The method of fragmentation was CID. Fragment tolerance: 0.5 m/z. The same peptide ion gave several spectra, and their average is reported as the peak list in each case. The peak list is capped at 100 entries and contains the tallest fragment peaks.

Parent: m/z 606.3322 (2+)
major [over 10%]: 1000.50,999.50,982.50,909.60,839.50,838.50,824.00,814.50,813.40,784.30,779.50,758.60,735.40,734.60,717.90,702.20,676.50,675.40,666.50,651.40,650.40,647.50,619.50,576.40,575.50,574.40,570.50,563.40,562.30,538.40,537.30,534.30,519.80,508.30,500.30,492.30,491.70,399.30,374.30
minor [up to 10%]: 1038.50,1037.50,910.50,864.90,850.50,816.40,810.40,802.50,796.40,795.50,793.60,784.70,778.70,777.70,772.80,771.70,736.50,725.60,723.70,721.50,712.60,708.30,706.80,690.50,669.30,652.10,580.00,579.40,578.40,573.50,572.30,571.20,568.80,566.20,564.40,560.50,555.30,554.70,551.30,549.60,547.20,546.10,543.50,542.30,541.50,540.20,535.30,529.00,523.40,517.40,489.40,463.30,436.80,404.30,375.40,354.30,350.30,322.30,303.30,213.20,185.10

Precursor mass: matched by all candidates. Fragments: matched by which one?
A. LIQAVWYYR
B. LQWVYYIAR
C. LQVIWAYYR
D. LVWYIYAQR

D
Count of matched b and y ions: 2 for A, 4 for B, 4 for C and 15 for D.

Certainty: 99%
Identified fragments: y2 +QR = 303.30 | y3 +A = 374.30 | y4 +Y = 537.30 | y5 +I = 650.40 | y6 +Y = 813.40 | y7 +W = 999.50 | y7^2 = 500.30 | b2 +LV = 213.20 | b3 +W = 399.30 | b4 +Y = 562.30 | b5 +I = 675.40 | b6 +Y = 838.50 | b7 +A = 909.60 | b8 +Q = 1037.50 | y6-17 = 796.40 | y7-17 = 982.50 | a2 = 185.10 | a4 = 534.30 | y3 13C = 375.40 | y4 13C = 538.40 | b4 13C = 563.40 | y5 13C = 651.40 | b5 13C = 676.50 | y6 13C = 814.50 | b6 13C = 839.50 | b7 13C = 910.50 | y7 13C = 1000.50 | b8 13C = 1038.50